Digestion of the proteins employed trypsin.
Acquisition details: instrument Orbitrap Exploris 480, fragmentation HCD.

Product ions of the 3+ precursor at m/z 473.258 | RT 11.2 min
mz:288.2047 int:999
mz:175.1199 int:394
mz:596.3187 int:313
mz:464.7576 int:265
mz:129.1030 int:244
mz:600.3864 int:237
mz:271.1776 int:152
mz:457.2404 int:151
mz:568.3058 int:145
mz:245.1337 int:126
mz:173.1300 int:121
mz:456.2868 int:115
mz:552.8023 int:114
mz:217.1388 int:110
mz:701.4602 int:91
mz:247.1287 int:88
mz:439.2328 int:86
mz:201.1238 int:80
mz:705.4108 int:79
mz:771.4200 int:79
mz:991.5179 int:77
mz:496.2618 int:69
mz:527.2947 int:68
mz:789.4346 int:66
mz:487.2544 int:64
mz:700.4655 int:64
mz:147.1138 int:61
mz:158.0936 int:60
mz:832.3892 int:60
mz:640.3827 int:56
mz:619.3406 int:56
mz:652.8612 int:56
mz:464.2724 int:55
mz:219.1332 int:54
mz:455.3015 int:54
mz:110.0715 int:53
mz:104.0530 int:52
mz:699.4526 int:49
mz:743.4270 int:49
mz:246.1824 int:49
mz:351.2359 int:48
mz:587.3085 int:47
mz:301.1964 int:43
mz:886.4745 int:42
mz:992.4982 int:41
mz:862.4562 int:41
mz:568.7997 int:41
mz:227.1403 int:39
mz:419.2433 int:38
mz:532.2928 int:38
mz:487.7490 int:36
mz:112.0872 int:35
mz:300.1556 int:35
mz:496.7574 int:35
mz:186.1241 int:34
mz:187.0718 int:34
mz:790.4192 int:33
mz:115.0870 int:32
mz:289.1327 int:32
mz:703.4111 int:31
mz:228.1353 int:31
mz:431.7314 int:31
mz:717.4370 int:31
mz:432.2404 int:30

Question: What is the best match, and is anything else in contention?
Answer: [+42.0106]-AISIEDKSEGKAK 99%

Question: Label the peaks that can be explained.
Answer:
y1-18 129.1030
y1 147.1138
y2-17 201.1238
b2 227.1403
y8^2+ 431.7314
y9-18^2+ 487.2544
y9-17^2+ 487.7490
y9^2+ 496.2618
y10^2+ 552.8023
y11-18^2+ 587.3085
y11^2+ 596.3187
y6 619.3406
y12^2+ 652.8612
y8 862.4562
y9 991.5179

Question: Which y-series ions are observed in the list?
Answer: y1, y6, y8, y9, y10, y11 and y12.

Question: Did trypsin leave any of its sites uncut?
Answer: 2; cleavage was missed after K7 and K11.

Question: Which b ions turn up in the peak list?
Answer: b2.

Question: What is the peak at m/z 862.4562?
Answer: The peak at m/z 862.4562 comes from y8, that is, the last 8 residues (DKSEGKAK), charge 1+.